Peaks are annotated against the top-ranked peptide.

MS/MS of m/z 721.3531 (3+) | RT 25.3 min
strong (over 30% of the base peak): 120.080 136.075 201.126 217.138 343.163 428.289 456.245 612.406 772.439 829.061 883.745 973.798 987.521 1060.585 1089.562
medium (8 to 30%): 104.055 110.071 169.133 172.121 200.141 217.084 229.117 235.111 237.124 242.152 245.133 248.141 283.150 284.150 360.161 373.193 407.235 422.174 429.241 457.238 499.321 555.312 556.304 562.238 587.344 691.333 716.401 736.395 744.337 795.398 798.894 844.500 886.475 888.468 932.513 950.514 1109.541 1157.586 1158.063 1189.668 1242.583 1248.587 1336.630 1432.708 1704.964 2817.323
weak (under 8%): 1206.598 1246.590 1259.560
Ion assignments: 201.126 is a2 | 229.117 is b2 | 343.163 is b3 | 428.289 is y4 | 456.245 is b4 | 499.321 is y5 | 555.312 is b5 | 612.406 is y6 | 772.439 is y7 | 886.475 is y8 | 987.521 is y9 | 1248.587 is y11 | 1259.560 is b12-NH3
Proposed sequence: DINIVSNASC[Carbamidomethyl]TTNC[Carbamidomethyl]LAPLAK
Conf.: 90%
Alternatives: none found
Modified residues: carbamidomethylation on C10 and carbamidomethylation on C14; Elemental formula: C89H152N26O32S2; Intensity explained: 28%; Measured neutral mass: 2161.037 Da; Order not shown by the fragments: D1-I2, S6-S9, C10-T11, P17-K20

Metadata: Conditions of this sample: organism: Schwanniomyces etchellsii; strain: CECT 11406; material: yeast cells. Digestion of the proteins employed trypsin. Acquisition instrument: TripleTOF 6600+.